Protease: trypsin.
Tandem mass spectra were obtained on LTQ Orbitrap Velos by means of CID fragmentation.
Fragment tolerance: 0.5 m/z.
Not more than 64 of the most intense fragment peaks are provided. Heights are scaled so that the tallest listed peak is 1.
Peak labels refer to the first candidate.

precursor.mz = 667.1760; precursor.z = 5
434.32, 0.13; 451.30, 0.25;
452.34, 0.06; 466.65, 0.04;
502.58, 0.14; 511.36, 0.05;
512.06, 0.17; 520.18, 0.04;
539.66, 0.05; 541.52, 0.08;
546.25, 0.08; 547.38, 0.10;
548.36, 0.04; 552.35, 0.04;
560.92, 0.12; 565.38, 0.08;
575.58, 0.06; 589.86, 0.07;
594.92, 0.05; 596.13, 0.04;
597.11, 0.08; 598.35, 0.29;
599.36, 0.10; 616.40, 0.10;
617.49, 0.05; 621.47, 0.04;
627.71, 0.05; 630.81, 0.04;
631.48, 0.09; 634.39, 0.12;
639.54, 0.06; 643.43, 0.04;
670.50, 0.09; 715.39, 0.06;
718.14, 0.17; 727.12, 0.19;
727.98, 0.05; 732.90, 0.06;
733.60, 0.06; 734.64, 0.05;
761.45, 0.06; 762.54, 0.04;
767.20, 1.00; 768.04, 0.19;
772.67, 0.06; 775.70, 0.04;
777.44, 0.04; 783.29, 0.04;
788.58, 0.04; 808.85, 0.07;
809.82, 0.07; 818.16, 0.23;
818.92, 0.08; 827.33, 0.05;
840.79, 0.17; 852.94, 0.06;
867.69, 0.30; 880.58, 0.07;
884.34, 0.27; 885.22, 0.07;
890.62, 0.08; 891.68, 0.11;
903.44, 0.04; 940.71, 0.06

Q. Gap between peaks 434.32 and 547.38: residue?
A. The difference is 113.06, which corresponds to leucine or isoleucine (L/I), residue mass 113.08.

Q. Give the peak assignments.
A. 451.30 (y1 +K[iTRAQ8plex]) | 598.35 (y2 +F) | 761.45 (y3 +Y) | 767.20 (y7(2+)) | 434.32 (b1 +[iTRAQ8plex]-E) | 547.38 (b2 +L) | 634.39 (b3 +S) | 880.58 (b5 +VM[Oxidation]) | 727.12 (b10(2+)) | 616.40 (b3-H2O) | 891.68 (b13-H2O(2+)) | 818.16 (b12-H2O(2+) or y15(3+)) | 452.34 (y1 isotope) | 548.36 (b2 isotope) | 599.36 (y2 isotope) | 617.49 (b3-H2O isotope)

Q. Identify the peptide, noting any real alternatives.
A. [iTRAQ8plex]-ELSVM[Oxidation]NSEELISFPLK[iTRAQ8plex]EYFK[iTRAQ8plex]
Assignment confidence: strong, 90%

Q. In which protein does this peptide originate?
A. MORC family CW-type zinc finger 2 (Morc2, A0A0G2JWF7, Rattus norvegicus), residues 932 to 951 (not unique: other genes encoding it, 1).

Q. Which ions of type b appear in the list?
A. b1, b2, b3, b5 and b10.

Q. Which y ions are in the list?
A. y1, y2, y3 and y7.